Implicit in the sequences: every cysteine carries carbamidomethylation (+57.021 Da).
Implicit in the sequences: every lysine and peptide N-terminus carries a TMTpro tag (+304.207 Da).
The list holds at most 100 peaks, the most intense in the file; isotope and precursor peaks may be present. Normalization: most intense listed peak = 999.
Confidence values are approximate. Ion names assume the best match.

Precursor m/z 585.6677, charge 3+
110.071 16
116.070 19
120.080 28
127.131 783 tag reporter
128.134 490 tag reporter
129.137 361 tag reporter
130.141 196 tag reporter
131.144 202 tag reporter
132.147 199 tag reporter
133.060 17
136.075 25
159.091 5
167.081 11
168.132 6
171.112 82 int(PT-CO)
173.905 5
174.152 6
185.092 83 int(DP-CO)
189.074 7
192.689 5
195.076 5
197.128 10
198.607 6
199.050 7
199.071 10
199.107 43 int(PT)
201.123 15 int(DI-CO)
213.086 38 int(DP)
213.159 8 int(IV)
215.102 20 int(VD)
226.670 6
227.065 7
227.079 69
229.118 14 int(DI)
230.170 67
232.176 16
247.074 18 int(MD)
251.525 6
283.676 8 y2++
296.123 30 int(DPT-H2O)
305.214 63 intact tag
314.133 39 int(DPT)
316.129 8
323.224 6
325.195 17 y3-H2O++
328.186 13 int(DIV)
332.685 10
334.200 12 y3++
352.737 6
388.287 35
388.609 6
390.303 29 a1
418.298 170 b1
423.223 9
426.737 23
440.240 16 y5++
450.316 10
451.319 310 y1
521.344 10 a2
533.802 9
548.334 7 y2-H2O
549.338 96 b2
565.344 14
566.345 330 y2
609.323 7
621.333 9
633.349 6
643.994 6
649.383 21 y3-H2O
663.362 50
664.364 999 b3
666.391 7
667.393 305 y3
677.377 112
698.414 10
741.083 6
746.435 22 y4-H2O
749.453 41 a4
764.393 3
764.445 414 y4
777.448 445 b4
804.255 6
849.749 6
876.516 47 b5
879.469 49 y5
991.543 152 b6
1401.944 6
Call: LMDIVDPTDK (confidence 99%)
Modified residues: only the fixed ones
Mass error: +1.8 ppm
Share of listed intensity explained: 90%
Bond coverage: 9 of 9
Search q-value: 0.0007

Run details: Digestion: trypsin. Spectrometer: Orbitrap Exploris 480. Where isotope peaks gave a fragment's charge, it was converted to its singly charged m/z.